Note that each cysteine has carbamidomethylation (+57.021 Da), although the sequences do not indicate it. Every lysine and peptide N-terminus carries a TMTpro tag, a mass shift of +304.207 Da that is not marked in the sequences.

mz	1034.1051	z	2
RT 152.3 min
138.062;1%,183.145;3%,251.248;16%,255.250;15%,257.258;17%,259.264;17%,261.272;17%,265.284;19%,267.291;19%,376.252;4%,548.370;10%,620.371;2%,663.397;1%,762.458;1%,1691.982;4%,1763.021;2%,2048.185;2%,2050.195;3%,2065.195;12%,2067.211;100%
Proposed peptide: APFPLYALQVDPK
Confidence: highly likely
PTMs: only the fixed ones | Molecular formula: C87[13C]14H157N17[15N]4O24 | Share of listed intensity explained: 46% | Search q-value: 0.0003 | From protein: Prolactin regulatory element-binding protein (Preb, G3GXS8) | Location: 12-24 | Residues the ladder does not order: P2-F3, P4-Q9, P12-K13
Fragment assignments: 376.252 [b(1)], 548.370 [y(2)], 620.371 [b(3)], 663.397 [y(3)], 762.458 [y(4)], 1691.982 [y(12)], 2067.211 [p]

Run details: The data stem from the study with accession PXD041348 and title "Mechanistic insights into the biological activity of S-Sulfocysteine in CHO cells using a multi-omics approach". Organism of origin: Cricetulus griseus. Recorded for this sample: run type: fraction series; strain: CHO-K1 GS; material: cells; extract: tryptic peptides, high pH reversed-phase fraction; fraction: fraction 4. The protease used was trypsin. What were the spectra measured on? timsTOF Pro.